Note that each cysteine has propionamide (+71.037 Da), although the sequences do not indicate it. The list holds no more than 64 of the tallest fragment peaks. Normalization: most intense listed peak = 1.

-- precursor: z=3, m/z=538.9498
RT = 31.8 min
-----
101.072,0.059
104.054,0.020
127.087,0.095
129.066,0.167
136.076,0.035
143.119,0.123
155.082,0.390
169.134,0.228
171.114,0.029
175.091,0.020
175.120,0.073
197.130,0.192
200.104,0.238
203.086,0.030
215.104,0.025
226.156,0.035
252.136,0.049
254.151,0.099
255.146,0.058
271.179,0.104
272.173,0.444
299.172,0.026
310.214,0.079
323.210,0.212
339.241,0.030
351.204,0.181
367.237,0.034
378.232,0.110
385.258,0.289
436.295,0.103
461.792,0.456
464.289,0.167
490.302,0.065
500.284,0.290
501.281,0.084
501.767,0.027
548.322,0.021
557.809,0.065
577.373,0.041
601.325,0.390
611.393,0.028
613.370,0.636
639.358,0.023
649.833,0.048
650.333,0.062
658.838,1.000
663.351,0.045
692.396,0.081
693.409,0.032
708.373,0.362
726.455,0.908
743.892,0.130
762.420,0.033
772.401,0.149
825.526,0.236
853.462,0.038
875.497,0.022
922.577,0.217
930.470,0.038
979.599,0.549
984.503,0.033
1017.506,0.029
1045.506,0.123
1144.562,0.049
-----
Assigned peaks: a2 (101.072) | immonium M (104.054) | b2 (129.066) | y1 (175.120) | b3 (200.104) | y2-NH3 (255.146) | a4 (271.179) | y2 (272.173) | b4 (299.172) | y6 2+ (378.232) | y9 2+ (557.809) | y10 2+ (601.325) | y5-NH3 (639.358) | y11-H2O 2+ (649.833) | y11-H2O 2+ iso1 (650.333) | y11 2+ (658.838) | y12 2+ (708.373) | y13 2+ (743.892) | y14 2+ (772.401) | y7-NH3 (853.462) | y8-NH3 (984.503)
Match: AGAVDSIMDVVREPR (98%)
Mass error: +5.0 ppm | Explained intensity: 36% | Protein match: tRNA-specific adenosine deaminase (tadA, A0A6N7IV47) | Position in protein: 107-121 | Residues the ladder does not order: I7-D9, V10-E13

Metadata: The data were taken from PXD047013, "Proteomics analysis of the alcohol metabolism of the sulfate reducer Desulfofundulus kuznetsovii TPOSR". Organism of origin: Desulfofundulus sp. TPOSR. Recorded for this sample: strain: TPOSR (DSM 110707); genome: GCF_011393055.1; material: cells; treatment: lactate (20 mM) as electron donor; time: mid-exponential phase. The digesting enzyme was trypsin. MS2 spectra: HCD, acquired on Orbitrap Exploris 480.